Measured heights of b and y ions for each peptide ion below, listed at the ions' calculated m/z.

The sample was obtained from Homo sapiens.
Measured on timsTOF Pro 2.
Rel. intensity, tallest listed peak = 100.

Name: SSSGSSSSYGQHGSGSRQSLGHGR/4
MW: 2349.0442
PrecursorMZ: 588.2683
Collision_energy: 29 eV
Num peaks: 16
319.12 9 b4
406.16 65 b5
426.22 45 y4
527.78 9 y10(2+)
539.30 9 y5
571.29 27 y11(2+)
580.22 27 b7
599.81 74 y12(2+)
668.33 90 y13(2+)
732.36 74 y14(2+)
754.40 70 y7
760.87 68 y15(2+)
842.41 54 y16(2+)
885.92 100 y17(2+)
929.44 34 y18(2+)
972.95 36 y19(2+)

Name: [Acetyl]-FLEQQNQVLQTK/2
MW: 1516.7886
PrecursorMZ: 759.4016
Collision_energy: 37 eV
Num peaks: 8
376.22 52 y3
489.30 80 y4
588.37 38 y5
716.43 76 y6
830.47 84 y7
958.53 22 y8
1086.59 100 y9
1215.63 90 y10

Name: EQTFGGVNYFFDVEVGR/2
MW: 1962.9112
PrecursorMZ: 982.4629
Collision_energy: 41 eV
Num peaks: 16
232.14 83 y2
331.21 64 y3
359.16 65 b3
460.25 31 y4
559.32 15 y5
674.35 28 y6
719.34 85 b7
821.42 100 y7
833.38 78 b8
968.48 77 y8
996.44 43 b9
1131.55 59 y9
1143.51 83 b10
1245.59 84 y10
1401.68 15 y12
1458.70 60 y13

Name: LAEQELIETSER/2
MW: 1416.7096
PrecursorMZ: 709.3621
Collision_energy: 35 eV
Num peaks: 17
304.16 14 y2
314.17 37 b3
391.19 20 y3
442.23 15 b4
492.24 60 y4
571.27 47 b5
621.28 84 y5
684.36 40 b6
734.37 100 y6
797.44 15 b7
847.45 59 y7
926.48 19 b8
976.49 35 y8
1027.53 9 b9
1104.55 25 y9
1233.60 12 y10
1304.63 26 y11

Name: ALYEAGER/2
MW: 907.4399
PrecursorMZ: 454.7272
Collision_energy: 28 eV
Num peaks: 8
348.19 9 b3
361.18 14 y3
432.22 22 y4
548.27 11 b5
561.26 100 y5
724.33 97 y6
734.34 9 b7
837.41 7 y7